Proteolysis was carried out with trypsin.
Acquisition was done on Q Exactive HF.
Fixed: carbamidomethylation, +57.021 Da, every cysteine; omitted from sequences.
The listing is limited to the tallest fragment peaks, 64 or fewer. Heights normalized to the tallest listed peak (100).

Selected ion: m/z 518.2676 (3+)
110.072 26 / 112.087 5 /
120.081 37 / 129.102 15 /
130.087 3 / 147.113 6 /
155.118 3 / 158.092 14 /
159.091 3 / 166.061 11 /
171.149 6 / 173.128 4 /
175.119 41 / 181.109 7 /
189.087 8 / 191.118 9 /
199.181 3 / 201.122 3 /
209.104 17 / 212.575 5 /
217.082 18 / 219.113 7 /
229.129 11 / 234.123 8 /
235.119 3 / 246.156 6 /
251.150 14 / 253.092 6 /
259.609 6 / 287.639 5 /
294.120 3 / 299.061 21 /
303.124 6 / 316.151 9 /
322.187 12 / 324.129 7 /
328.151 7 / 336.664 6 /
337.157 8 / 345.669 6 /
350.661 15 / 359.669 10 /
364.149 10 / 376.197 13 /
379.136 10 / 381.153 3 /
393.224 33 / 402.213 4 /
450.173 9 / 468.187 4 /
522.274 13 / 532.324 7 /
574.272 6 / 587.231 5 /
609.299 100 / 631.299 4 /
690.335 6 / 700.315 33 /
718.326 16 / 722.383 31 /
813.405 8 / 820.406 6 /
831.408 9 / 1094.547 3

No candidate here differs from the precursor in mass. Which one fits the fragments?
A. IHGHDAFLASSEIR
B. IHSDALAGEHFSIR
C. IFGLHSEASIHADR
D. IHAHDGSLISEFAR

D
Matched b and y ions: 4 for A, 2 for B, 1 for C and 15 for D.

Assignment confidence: 99%
Peak assignments:
m/z 110.072: imm. H
m/z 112.087: imm. R-NH3
m/z 120.081: imm. F
m/z 158.092: y(1)-NH3
m/z 173.128: SL-CO internal
m/z 175.119: y(1)
m/z 181.109: HA-CO internal
m/z 189.087: SE-CO internal
m/z 191.118: FA-CO internal
m/z 201.122: SL internal
m/z 209.104: HA internal
m/z 217.082: SE internal
m/z 219.113: FA internal
m/z 229.129: y(2)-NH3
m/z 246.156: y(2)
m/z 251.150: b(2)
m/z 253.092: HD internal
m/z 287.639: b(5)(2+)
m/z 316.151: b(6)(2+)
m/z 322.187: b(3)
m/z 324.129: AHD internal
m/z 350.661: b(7)-H2O(2+)
m/z 359.669: b(7)(2+)
m/z 364.149: SEF internal
m/z 376.197: y(3)-NH3
m/z 381.153: AHDG internal
m/z 393.224: y(3)
m/z 574.272: b(5)
m/z 609.299: y(5)
m/z 631.299: b(6)
m/z 690.335: a(7)
m/z 700.315: b(7)-H2O
m/z 718.326: b(7)
m/z 722.383: y(6)
m/z 813.405: b(8)-H2O
m/z 831.408: b(8)
m/z 1094.547: y(10)